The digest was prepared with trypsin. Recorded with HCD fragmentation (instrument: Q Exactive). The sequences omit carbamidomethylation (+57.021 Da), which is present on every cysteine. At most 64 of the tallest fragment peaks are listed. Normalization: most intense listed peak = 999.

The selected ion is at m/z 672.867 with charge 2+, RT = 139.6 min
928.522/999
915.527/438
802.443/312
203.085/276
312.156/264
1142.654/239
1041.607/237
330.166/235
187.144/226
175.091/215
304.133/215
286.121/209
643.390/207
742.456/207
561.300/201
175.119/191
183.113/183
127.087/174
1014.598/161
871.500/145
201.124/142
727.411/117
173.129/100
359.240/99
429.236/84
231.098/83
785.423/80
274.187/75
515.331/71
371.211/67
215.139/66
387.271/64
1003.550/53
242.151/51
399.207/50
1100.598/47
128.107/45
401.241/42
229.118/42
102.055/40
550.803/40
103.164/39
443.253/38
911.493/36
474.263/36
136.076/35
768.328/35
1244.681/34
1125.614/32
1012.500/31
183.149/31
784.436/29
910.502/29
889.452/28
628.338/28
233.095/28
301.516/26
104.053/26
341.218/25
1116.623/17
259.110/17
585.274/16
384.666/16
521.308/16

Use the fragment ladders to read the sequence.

Precursor (2+) at m/z 672.867: neutral mass 1343.719 Da.

The y series is read from the C-terminus and starts from water plus a proton (19.018):
y1 175.119: +156.101 = R
y2 274.187: +99.068 = V
y3 387.271: +113.084 = L/I
y4 515.331: +128.060 = Q
y5 643.390: +128.059 = Q
y6 742.456: +99.066 = V
y7 871.500: +129.044 = E
y8 928.522: +57.022 = G
y9 1041.607: +113.085 = L/I
y10 1142.654: +101.047 = T
Step from the last y ion to MH+: 202.07 = a gap, perhaps A + M, or D + S

Starting from a proton (1.007), the b series reads from the N-terminus:
b2 203.085: +202.078 = a gap, perhaps A + M, or D + S, or T + T
b3 304.133: +101.048 = T

Putting the steps together: (202.078 Da)TLGEVQQLVR. This is not a full sequence. Any L could be I.

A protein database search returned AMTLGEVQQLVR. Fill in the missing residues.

The gap of 202.078 is AM, calculated 202.078.
Calculated mass 1343.723 Da; observed 1343.719 Da.

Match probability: 0.99
Fragment matches:
- y_8, 928.52
- b_2, 203.09
- y_10, 1142.65
- y_9, 1041.61
- int. TL-CO, 187.14
- a_2, 175.09
- b_3, 304.13
- b_3-H2O, 286.12
- y_5, 643.39
- y_6, 742.46
- y_1, 175.12
- y_7, 871.50
- y_2, 274.19
- y_4, 515.33
- int. TL, 215.14
- y_3, 387.27
- int. QL, 242.15
- b_4-H2O, 399.21
- int. EV, 229.12
- immonium E, 102.06
- y_8-NH3, 911.49
- int. MT, 233.10
- immonium M, 104.05
- int. QLV, 341.22
- b_6-H2O, 585.27
- y_9++, 521.31
Probable second peptide in the scan: VTEVLQLSDALR, charge 2, m/z 672.38; its peaks: b_2 201.12, b_3 330.17, y_3 359.24, b_4 429.24, y_5 561.30, y_7 802.44, y_8 915.53, y_9 1014.60, y_11 1244.68